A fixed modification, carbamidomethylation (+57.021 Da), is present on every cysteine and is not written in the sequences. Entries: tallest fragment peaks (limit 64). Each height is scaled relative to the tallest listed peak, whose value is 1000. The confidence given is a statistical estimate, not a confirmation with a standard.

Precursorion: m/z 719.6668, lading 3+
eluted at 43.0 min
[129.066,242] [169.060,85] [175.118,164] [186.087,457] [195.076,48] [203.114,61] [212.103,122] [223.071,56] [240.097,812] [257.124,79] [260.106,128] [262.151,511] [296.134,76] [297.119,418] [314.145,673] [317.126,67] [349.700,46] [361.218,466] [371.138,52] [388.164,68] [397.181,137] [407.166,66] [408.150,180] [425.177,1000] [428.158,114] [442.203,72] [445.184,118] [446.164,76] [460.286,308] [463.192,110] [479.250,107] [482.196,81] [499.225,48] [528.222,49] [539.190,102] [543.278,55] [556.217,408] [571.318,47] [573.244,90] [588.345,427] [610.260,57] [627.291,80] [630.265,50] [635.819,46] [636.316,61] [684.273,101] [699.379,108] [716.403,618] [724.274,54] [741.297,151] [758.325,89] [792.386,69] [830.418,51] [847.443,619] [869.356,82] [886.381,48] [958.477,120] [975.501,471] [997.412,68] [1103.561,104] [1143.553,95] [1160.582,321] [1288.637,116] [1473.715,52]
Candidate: [Gln->pyro-Glu]-QQGQMQGQQGQQMQQVVSR (confidence 99%)
Chemical formula: C85H141N31O31S2 | Monoisotopic mass: 2155.9851 Da | Mass error: -3.0 ppm | Share of listed intensity explained: 88% | Cleavages seen: 17 of 18 | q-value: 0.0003 | From protein: Bifunctional inhibitor/plant lipid transfer protein/seed storage helical domain-containing protein (HID58_001665, A0ABQ8EK46) | Protein's organism: Brassica napus | Precursor neutral mass: 2155.979 Da | Residues the ladder does not order: Q1-Q2
Assignments:
ion	m/z
y1	175.118
internal QG	186.087
a2	212.103
b2-NH3	223.071
b2	240.097
internal QQ	257.124
internal QM	260.106
y2	262.151
b3	297.119
internal QGQ	314.145
internal GQM	317.126
y6-H2O 2+	349.700
y3	361.218
internal QMQ	388.164
a4	397.181
b4-H2O	407.166
b4-NH3	408.150
b4	425.177
internal QGQQ	442.203
internal QGQM	445.184
y4	460.286
y8-H2O 2+	479.250
a5	528.222
b5-NH3	539.190
y9-H2O 2+	543.278
b5	556.217
y5-NH3	571.318
y5	588.345
y11-H2O 2+	635.819
y11-NH3 2+	636.316
b6	684.273
y6-NH3	699.379
y6	716.403
b7-NH3	724.274
b7	741.297
y14-H2O 2+	792.386
y7-NH3	830.418
y7	847.443
b8	869.356
y8-NH3	958.477
y8	975.501
b9	997.412
y9	1103.561
y10-NH3	1143.553
y10	1160.582
y11	1288.637
y13	1473.715

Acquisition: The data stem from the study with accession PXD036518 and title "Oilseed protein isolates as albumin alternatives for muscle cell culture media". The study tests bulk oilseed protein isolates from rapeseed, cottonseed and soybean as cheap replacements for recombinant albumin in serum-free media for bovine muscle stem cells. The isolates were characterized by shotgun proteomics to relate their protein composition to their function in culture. The sample: organism: Brassica napus; material: rapeseed protein isolate; extract: alkaline extraction, acid precipitation, soluble at pH 7.2, ultrafiltration 3 kDa. Digested with trypsin. The peptide ions were fragmented by HCD; the mass spectrometer was Orbitrap Exploris 480.